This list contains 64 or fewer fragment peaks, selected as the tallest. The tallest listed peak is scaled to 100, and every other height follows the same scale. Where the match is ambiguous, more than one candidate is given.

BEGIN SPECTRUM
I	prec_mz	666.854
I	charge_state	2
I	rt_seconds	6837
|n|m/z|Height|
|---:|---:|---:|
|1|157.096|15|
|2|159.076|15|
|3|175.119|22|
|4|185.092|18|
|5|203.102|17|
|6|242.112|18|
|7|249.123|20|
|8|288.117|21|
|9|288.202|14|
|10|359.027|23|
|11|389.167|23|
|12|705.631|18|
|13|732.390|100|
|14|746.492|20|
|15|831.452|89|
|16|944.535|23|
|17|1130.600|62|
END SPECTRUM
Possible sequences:
#1 TTGEIVSVEEIR (near certain, 99%)
Formula: C56H97N15O22
Theoretical neutral mass: 1331.6933 Da
Share of listed intensity explained: 82%
Cleavages seen: 6 of 11
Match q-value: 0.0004
Measured neutral mass: 1331.693 Da
Order taken from the database: G3-E4, S7-E10
Peak identities: 159.076 -> int TG, 175.119 -> y1, 185.092 -> b2-18, 203.102 -> b2, 242.112 -> b3-18, 288.117 -> int TGE, 288.202 -> y2, 389.167 -> b4, 732.390 -> y6, 831.452 -> y7, 944.535 -> y8, 1130.600 -> y10

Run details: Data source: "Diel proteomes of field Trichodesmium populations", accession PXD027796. The sample: organism: Trichodesmium; material: colonies of mixed morphology; setting: open ocean surface, subtropical Atlantic; extract: SDS protein extract, tryptic digest. Proteolysis: trypsin. Instrument used: Q Exactive HF.